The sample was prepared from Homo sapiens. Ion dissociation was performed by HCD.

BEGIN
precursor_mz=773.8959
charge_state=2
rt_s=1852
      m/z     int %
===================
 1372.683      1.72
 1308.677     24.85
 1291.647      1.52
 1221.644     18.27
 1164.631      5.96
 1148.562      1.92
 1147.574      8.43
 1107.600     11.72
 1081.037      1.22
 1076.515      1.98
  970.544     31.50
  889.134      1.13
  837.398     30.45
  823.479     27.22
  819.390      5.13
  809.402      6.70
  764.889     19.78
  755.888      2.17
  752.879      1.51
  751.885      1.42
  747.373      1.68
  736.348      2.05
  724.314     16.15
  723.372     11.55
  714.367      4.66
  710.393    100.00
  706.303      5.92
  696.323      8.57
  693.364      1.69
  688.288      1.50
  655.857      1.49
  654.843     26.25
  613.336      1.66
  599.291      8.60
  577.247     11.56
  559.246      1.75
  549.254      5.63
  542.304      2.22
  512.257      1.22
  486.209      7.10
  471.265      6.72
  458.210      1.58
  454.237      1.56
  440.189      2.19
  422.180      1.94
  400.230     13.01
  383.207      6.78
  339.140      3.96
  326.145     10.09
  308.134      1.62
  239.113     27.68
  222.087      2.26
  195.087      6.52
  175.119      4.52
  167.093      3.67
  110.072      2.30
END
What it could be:
1. THSGGHFIPAAAPQR (99%)
Molecular formula: C68H103N23O19
Theoretical neutral mass: 1545.7801 Da
Error: -1.8 ppm
Observed mass: 1545.777 Da
Residues the ladder does not order: P13-Q14
Labelled peaks: {"imm(H)": 110.07, "GH-CO internal": 167.09, "y1+": 175.12, "GH internal": 195.09, "b2+": 239.11, "b3-H2O+": 308.13, "b3+": 326.15, "HSGG internal": 339.14, "y3-NH3+": 383.21, "y3+": 400.23, "b5-H2O+": 422.18, "b5+": 440.19, "y4-NH3+": 454.24, "y4+": 471.27, "y5+": 542.30, "a6+": 549.25, "b6+": 577.25, "y6+": 613.34, "y13++": 654.84, "y7-NH3+": 693.36, "a7+": 696.32, "b7-H2O+": 706.30, "y7+": 710.39, "y14-H2O++": 714.37, "y14++": 723.37, "b7+": 724.31, "prec-H2O++": 764.89, "a8+": 809.40, "b8-H2O+": 819.39, "y8+": 823.48, "b8+": 837.40, "y9+": 970.54, "b11+": 1076.52, "y10+": 1107.60, "y11+": 1164.63, "y12+": 1221.64, "y13-NH3+": 1291.65, "y13+": 1308.68, "b14+": 1372.68}